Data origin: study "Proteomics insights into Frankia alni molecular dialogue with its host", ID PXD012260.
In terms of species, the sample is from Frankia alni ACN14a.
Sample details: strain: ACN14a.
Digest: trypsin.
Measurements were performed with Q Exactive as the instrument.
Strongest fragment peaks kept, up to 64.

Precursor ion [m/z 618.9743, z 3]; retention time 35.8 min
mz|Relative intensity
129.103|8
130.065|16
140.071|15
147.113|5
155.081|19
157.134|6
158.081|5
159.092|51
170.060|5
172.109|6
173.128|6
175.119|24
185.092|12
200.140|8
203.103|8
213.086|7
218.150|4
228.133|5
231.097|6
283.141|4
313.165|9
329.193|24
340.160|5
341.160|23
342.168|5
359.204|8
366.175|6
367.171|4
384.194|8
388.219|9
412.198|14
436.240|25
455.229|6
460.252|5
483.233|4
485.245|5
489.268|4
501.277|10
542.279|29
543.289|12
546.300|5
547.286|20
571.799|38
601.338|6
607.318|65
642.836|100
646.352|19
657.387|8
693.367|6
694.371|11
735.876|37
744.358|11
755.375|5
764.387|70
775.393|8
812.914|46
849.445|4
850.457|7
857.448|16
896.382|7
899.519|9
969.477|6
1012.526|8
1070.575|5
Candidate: ETPGWAAGVDVDRPSAAR (prob. 99%)
Modified residues: none; Molecular formula: C79H123N25O27; Backbone bonds with an ion: 11 of 17; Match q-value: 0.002; From protein: S-adenosyl methyltransferase (FRAAL1638, Q0RQ83); Measured neutral mass: 1853.901 Da; Specificity: one end was not made by the enzyme; Residues whose order the peaks leave open: E1-T2, V9-D10, V11-D12, P14-A17
Peak assignments: 155.081 int. PG, 159.092 immonium W, 175.119 y1, 185.092 int. PS, 203.103 a2, 213.086 b2-H2O, 228.133 int. AGV, 231.097 b2, 329.193 y6²⁺, 341.160 int. PGW, 412.198 int. PGWA, 436.240 y8²⁺, 483.233 int. PGWAA, 485.245 y9-NH3²⁺, 501.277 y5, 542.279 y16³⁺, 543.289 y10²⁺, 571.799 y11²⁺, 607.318 y12²⁺, 642.836 y13²⁺, 735.876 y14²⁺, 755.375 y7-NH3, 764.387 y15²⁺, 812.914 y16²⁺, 969.477 y9-NH3